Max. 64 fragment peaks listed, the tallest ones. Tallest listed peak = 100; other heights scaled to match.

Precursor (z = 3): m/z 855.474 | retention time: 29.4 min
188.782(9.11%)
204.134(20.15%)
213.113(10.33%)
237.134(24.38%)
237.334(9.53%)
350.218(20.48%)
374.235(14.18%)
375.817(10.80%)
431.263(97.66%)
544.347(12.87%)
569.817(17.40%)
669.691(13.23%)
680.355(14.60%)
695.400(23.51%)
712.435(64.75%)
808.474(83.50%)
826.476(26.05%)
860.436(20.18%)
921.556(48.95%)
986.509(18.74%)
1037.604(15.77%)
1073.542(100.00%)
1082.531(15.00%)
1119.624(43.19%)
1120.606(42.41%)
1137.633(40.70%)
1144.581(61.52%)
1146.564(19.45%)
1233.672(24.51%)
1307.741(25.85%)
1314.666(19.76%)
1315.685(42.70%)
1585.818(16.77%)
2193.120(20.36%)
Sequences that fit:
1) VHLITMLIDTIGLASC[Carbamidomethyl]NPAIGGLGK, 0.99
Monoisotopic mass: 2563.3866 Da
Backbone bonds with an ion: 17 of 24
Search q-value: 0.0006
Protein match: tRNA uridine 5-carboxymethylaminomethyl modification enzyme MnmG (mnmG, P56138)
Order not shown by the fragments: V1-H2, I4-M6, D9-T10, P18-A19, G22-L23, G24-K25
Ion assignments: y11 1073.54 | y5 431.26 | b7 808.47 | y8 712.44 | y12 1144.58 | b8 921.56 | b10-H2O 1119.62 | b10 1137.63 | y9 826.48 | b12 1307.74 | b2 237.13 | b6 695.40 | b3 350.22 | y2 204.13 | y14 1314.67 | y10 986.51 | y4 374.24 | y6 544.35

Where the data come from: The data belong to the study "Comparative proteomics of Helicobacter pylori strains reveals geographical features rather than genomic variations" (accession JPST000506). Recorded for this sample: organism: Helicobacter pylori. enzyme=trypsin.